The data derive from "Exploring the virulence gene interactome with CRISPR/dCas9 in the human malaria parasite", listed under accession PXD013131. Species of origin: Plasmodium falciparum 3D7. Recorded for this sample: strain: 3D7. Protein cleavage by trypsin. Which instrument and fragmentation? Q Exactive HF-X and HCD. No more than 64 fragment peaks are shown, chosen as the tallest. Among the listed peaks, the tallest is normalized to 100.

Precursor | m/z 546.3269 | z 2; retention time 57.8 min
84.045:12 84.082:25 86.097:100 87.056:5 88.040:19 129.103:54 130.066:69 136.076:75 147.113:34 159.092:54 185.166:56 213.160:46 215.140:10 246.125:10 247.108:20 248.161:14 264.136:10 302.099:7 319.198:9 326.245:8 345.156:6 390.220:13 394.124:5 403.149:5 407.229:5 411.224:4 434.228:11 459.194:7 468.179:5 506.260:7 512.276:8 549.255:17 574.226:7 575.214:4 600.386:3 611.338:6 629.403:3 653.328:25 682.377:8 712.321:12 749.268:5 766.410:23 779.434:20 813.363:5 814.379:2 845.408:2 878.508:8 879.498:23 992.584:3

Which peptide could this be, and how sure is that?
{"VLIIFNSASK": "confident, 99%"}

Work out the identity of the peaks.
immonium L/I 86.097; a2 185.166; y1-H2O 129.103; b2 213.160; y1 147.113; y6 653.328; immonium K-NH3 84.082; y7 766.410; y8 879.498; b3 326.245; y5 506.260; immonium N 87.056; y9 992.584

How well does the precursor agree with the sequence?
Calc. m/z 546.3266, error +0.6 ppm.

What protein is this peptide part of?
Glutathione peroxidase (PF3D7_1212000, Q8I5T2), residues 66 to 75.